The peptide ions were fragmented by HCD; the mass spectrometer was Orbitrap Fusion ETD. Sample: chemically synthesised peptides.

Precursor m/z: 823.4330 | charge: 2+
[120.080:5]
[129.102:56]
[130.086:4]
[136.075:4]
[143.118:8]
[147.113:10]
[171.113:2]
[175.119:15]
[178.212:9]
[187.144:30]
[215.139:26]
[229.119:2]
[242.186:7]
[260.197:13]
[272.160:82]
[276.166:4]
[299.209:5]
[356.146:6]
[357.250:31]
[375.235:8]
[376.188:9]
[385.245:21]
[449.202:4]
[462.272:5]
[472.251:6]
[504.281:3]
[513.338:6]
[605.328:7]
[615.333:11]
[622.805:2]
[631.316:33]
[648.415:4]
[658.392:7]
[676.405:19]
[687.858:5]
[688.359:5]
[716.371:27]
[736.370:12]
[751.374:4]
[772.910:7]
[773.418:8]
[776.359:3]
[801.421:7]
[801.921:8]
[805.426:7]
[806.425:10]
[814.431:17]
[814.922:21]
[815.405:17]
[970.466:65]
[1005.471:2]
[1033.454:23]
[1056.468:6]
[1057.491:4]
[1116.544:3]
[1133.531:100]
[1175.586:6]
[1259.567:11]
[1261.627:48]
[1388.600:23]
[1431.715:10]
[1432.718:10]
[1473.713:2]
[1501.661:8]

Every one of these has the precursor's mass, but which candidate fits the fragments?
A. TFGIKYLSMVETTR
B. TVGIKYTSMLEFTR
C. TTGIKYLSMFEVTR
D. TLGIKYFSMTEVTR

D.

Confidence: firm
Fragment matches: 120.080 immonium F; 136.075 immonium Y; 143.118 int. LG-CO; 171.113 int. LG; 175.119 y1; 187.144 a2; 215.139 b2; 229.119 int. EV; 242.186 int. IK; 272.160 b3; 276.166 y2; 299.209 int. GIK; 357.250 a4; 375.235 y3; 385.245 b4; 462.272 int. GIKY; 504.281 y4; 513.338 b5; 605.328 y5; 622.805 y10-NH3++; 631.316 y10++; 648.415 a6; 658.392 b6-H2O; 676.405 b6; 687.858 y11++; 688.359 y11++ isotope; 716.371 y12++; 736.370 y6; 772.910 y13++; 773.418 y13++ isotope; 814.431 p-H2O++; 814.922 p-NH3++; 970.466 y8; 1133.531 y9; 1261.627 y10; 1431.715 y12; 1432.718 y12 isotope